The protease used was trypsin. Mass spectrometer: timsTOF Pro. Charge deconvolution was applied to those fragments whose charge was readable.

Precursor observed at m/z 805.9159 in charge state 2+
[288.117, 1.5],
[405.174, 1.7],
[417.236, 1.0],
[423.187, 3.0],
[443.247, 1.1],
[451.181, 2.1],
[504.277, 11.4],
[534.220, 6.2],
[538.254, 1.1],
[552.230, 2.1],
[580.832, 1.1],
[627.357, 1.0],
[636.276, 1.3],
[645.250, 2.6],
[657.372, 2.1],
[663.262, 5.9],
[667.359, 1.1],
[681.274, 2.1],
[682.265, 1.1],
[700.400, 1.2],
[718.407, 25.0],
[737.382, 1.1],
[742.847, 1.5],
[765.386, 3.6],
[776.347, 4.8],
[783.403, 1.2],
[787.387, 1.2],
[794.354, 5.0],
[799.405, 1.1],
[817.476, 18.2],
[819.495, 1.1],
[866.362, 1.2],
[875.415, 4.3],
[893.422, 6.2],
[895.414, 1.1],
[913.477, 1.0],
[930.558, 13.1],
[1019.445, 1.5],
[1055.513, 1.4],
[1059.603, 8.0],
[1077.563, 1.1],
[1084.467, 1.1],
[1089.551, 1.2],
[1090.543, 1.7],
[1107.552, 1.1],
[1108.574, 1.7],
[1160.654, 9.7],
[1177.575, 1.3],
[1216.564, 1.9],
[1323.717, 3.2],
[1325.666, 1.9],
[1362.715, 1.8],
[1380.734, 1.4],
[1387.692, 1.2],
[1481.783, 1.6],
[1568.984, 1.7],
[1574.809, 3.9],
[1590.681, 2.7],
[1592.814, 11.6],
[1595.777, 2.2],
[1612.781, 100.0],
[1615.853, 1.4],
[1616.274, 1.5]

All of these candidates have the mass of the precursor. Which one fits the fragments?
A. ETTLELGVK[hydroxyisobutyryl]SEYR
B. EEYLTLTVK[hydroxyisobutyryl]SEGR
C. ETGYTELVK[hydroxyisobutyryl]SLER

Candidate C, ETGYTELVK[hydroxyisobutyryl]SLER.

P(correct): 90%
Fragment assignments:
y5 718.41
y6 817.48
y7 930.56
y4 504.28
y9 1160.65
y8 1059.60
b8 893.42
b5-H2O 534.22
b6-H2O 663.26
b7 794.35
b7-H2O 776.35
b8-H2O 875.42
y10 1323.72
a4 423.19
b4 451.18
b5 552.23
b6 681.27
y11-H2O 1362.72
y12 1481.78
b3 288.12
y11 1380.73
y5-H2O 700.40
b9-H2O 1089.55
int TELV 443.25
y9++ 580.83
b9 1107.55